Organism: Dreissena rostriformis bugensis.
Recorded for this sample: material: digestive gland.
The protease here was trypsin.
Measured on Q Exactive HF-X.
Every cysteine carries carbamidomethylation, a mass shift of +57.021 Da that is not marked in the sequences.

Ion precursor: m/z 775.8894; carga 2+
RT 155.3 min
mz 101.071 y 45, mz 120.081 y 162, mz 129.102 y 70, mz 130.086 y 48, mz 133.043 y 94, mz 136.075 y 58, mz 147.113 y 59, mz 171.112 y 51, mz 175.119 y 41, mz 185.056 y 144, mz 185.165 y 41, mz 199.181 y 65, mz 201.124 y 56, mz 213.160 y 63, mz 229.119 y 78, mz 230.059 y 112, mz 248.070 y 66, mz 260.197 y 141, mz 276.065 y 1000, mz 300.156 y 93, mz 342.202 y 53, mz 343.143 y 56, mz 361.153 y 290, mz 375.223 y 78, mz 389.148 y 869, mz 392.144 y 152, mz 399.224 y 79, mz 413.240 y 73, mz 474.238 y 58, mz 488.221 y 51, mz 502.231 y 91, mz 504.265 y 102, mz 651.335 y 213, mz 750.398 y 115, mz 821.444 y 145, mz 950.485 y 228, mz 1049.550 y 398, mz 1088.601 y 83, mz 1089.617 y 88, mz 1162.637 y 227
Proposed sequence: CDIIVEAVFEDLK (confidence 99%)
Elemental formula: C69H111N15O23S
Calculated monoisotopic mass: 1549.7698 Da
Mass error: -3.6 ppm
Backbone bonds with an ion: 11 of 12
Order taken from the database: C1-D2
Labelled peaks: 120.081 (imm(F)), 129.102 (y1-H2O), 130.086 (y1-NH3), 133.043 (a1), 147.113 (y1), 171.112 (int(AV)), 185.165 (int(IV-CO)), 201.124 (int(DI-CO)), 213.160 (int(IV)), 229.119 (int(DI)), 248.070 (a2), 260.197 (y2), 276.065 (b2), 300.156 (int(VEA)), 342.202 (int(DII)), 361.153 (a3), 375.223 (y3), 389.148 (b3), 392.144 (int(FED)), 399.224 (int(VEAV)), 413.240 (int(IVEA)), 474.238 (a4), 502.231 (b4), 504.265 (y4), 651.335 (y5), 750.398 (y6), 821.444 (y7), 950.485 (y8), 1049.550 (y9), 1162.637 (y10)